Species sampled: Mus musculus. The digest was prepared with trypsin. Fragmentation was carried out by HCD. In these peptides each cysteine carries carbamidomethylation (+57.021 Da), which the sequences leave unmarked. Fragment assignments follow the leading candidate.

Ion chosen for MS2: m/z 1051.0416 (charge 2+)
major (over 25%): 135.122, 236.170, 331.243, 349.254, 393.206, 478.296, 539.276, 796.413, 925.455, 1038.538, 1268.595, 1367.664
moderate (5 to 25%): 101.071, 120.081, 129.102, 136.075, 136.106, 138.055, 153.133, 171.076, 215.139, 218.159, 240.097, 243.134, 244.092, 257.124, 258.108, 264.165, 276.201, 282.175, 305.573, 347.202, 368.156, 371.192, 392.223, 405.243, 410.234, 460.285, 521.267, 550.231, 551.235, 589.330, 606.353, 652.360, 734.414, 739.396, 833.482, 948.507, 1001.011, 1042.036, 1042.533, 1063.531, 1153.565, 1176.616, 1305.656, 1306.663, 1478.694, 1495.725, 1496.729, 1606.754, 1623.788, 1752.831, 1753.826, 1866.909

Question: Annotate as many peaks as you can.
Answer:
y1: 153.133
y2: 282.175
y3: 410.234
y4: 539.276
y5: 652.360
y6: 739.396
y7: 796.413
y8: 925.455
y9: 1038.538
y10: 1153.565
y11: 1268.595
y12: 1367.664
y13: 1495.725
y14: 1623.788
y15: 1752.831
b2: 236.170
b3: 349.254
b4: 478.296
b5: 606.353
b6: 734.414
b7: 833.482
b8: 948.507
b9: 1063.531
b10: 1176.616
b11: 1305.656
y1-H2O: 135.122
y1-NH3: 136.106
y2-H2O: 264.165
y3-H2O: 392.223
y3-NH3: 393.206
y4-H2O: 521.267
y13-NH3: 1478.694
y14-NH3: 1606.754
b2-H2O: 218.159
b3-H2O: 331.243
b4-H2O: 460.285
b5-NH3: 589.330
prec-H2O²⁺: 1042.036
prec-NH3²⁺: 1042.533
int(LE-CO): 215.139
int(EQ-H2O): 240.097
int(LE): 243.134
int(QQ): 257.124
int(EQ): 258.108
int(LEQ): 371.192
Imm-Q: 101.071
b11 13C: 1306.663
y13 13C: 1496.729
y15 13C: 1753.826

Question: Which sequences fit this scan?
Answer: {"TK[Label:13C(6)]LEQQVDDLEGSLEQEK[Label:13C(6)]": "99%"}

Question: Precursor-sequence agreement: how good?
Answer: Against the calculated m/z of 1051.0385, the error is +2.9 ppm.

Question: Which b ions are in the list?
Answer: b2, b3, b4, b5, b6, b7, b8, b9, b10 and b11.

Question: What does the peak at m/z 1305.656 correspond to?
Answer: At m/z 1305.656: b11, corresponding to the first 11 residues (TKLEQQVDDLE), charge 1+.

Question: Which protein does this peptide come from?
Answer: Myosin-4 (Myh4, Q5SX39), residues 1029 to 1046; number of other genes with the same peptide: 1.